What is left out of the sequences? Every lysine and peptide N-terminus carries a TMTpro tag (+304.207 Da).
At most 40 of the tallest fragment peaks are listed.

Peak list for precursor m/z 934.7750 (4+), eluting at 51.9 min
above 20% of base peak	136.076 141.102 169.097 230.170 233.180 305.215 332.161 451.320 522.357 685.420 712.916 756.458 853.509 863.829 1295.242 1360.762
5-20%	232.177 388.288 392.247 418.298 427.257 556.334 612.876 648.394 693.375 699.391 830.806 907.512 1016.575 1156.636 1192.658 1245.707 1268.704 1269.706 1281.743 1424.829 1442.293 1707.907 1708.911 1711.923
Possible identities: {"SGKTELAEPIAIRPTSETVMYPAYAK": "near certain"}
Molecular formula: C150[13C]21H278N34[15N]6O49S | Monoisotopic mass: 3735.0739 Da | Precursor mass error: -0.8 ppm | Share of listed intensity explained: 80% | Cleavages seen: 13 of 25 | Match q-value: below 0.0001 | Measured neutral mass: 3735.071 Da
Fragment annotation: 451.320 is y1, 522.357 is y2, 685.420 is y3, 756.458 is y4, 853.509 is y5, 427.257 is y5^2+, 1016.575 is y6, 1156.636 is y18^2+, 392.247 is b1, 556.334 is b5^2+, 612.876 is b6^2+, 648.394 is b7^2+, 1424.829 is b8, 712.916 is b8^2+, 1245.707 is b18^2+, 830.806 is b18^3+, 1295.242 is b19^2+, 863.829 is b19^3+, 1360.762 is b20^2+, 907.512 is b20^3+, 1442.293 is b21^2+, 141.102 is internal PA-CO, 169.097 is internal PA, 332.161 is internal YPA, 136.076 is imm Y, 305.215 is cleaved tag

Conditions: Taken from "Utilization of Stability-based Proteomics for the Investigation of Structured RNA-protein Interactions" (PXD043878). The sample originates from Homo sapiens. The digest was prepared with trypsin. Instrument used: Orbitrap Exploris 480. Fragmentation used: HCD.